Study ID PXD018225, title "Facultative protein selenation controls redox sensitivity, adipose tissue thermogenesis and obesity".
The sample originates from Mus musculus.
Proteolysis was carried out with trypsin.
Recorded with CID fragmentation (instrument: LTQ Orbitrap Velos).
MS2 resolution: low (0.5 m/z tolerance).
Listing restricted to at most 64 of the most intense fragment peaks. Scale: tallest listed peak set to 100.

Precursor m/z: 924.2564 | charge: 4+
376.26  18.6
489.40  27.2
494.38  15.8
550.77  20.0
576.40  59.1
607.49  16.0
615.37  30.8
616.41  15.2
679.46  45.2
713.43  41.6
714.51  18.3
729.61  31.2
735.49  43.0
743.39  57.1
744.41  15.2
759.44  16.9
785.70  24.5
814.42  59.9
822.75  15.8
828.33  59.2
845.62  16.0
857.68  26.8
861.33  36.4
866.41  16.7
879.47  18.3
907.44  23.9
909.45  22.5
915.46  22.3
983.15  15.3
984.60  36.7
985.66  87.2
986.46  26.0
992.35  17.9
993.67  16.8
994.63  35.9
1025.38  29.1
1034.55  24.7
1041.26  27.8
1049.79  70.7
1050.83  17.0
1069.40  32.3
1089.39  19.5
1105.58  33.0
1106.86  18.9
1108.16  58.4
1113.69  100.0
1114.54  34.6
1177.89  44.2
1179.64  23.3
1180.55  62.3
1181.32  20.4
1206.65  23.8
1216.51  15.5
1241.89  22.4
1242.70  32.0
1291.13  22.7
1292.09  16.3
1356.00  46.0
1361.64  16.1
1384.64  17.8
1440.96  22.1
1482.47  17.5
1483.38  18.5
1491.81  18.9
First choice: (+229.16)-AEISK(+229.16)LEQQC(+125.05)QQQQQQVEGLTHSLK(+229.16) [0.99]
Modifications: a TMT 6/10/11-plex tag on the N-terminus, a TMT 6/10/11-plex tag on K5, N-ethylmaleimide on C10 and a TMT 6/10/11-plex tag on K25; Formula: C150[13C]12H268N41[15N]3O51S; Error: +5.4 ppm; Backbone bonds with an ion: 18 of 24; Protein match: Nuclear mitotic apparatus protein 1 (Numa1, E9Q7G0); Taxon: Mus musculus; Observed mass: 3692.996 Da; Order not fixed by the main ion series: A1-K5
Identified fragments:
1113.69: y8
985.66: b12^2+
1049.79: b13^2+
814.42: y5
576.40: y3
743.39: b9^2+
1356.00: b18^2+
679.46: b8^2+
1177.89: b15^2+
713.43: y4
984.60: y7
1114.54: y8 M+1
1069.40: b23^3+
615.37: b7^2+
489.40: y2
857.68: b10^2+
1291.13: b17^2+
1241.89: b16^2+
1440.96: b20^2+
550.77: b6^2+
376.26: y1
714.51: y4 M+1
1384.64: b19^2+
1482.47: b21-H2O^2+
822.75: y18^3+
494.38: b5^2+